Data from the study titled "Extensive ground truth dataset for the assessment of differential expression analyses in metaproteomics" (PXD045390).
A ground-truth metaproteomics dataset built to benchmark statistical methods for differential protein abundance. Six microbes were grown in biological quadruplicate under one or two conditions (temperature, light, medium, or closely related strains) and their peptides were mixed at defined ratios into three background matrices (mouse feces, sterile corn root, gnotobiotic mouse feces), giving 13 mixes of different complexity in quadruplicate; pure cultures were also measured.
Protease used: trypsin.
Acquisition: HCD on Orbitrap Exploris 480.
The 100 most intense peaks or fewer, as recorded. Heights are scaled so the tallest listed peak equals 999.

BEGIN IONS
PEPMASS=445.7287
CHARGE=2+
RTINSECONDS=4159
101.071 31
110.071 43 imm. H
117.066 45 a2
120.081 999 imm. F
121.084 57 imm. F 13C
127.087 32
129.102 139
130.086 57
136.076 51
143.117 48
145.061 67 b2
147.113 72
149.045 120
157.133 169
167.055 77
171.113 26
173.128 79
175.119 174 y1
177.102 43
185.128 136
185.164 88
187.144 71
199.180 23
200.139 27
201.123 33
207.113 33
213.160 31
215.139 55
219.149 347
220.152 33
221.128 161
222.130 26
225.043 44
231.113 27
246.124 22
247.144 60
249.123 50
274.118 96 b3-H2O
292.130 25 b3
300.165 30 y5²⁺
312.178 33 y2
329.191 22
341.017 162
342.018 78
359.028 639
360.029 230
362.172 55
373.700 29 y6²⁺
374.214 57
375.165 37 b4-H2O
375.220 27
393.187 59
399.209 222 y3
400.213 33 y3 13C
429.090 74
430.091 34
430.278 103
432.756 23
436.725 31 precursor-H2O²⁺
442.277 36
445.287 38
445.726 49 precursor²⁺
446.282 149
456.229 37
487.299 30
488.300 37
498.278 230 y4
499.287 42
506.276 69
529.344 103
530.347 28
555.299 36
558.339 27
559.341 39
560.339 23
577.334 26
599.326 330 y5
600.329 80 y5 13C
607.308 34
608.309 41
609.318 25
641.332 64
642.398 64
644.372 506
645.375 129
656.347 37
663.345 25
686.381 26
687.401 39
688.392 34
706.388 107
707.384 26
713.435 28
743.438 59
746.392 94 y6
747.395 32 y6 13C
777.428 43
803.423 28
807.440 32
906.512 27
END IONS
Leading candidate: GSFTVSHR [almost certain]
Mods: none | Molecular formula: C38H59N13O12 | Monoisotopic mass: 889.4406 Da | Precursor mass error: +2.5 ppm | Explained intensity: 32% | Termini: one end was not made by the enzyme | Residues the ladder does not order: G1-S2